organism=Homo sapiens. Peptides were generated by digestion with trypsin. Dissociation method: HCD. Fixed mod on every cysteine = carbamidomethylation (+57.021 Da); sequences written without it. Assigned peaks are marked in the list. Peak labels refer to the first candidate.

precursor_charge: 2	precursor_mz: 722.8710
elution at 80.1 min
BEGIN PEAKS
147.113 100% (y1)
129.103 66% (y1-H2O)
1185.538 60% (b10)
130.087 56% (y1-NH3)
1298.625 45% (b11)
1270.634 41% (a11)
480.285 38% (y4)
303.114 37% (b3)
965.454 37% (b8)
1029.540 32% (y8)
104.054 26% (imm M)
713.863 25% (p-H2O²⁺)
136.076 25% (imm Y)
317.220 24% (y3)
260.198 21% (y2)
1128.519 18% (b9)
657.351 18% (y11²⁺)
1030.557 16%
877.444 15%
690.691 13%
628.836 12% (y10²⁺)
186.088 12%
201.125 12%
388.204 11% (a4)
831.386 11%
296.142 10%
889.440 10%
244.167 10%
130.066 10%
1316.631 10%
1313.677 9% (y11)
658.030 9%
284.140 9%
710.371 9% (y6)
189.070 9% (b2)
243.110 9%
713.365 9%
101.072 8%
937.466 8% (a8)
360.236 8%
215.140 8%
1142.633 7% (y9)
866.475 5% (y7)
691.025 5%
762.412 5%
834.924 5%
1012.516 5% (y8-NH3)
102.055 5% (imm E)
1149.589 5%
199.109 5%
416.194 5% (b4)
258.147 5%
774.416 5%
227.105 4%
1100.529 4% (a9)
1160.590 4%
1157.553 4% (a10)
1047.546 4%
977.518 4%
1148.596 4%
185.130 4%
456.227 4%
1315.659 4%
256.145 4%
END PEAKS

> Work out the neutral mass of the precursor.
A neutral mass of 1443.727 Da follows from (m/z − 1.00728) × 2.

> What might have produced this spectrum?
1) MGNIYRTEYGLK [99%]

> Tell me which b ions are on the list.
b2, b3, b4, b8, b9, b10 and b11.

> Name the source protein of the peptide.
Large ribosomal subunit protein uL3m (MRPL3, P09001), residues 261 to 272.

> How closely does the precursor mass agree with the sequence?
Computed m/z 722.8663, giving +6.5 ppm error.

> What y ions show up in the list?
y1, y2, y3, y4, y6, y7, y8, y9, y10 and y11.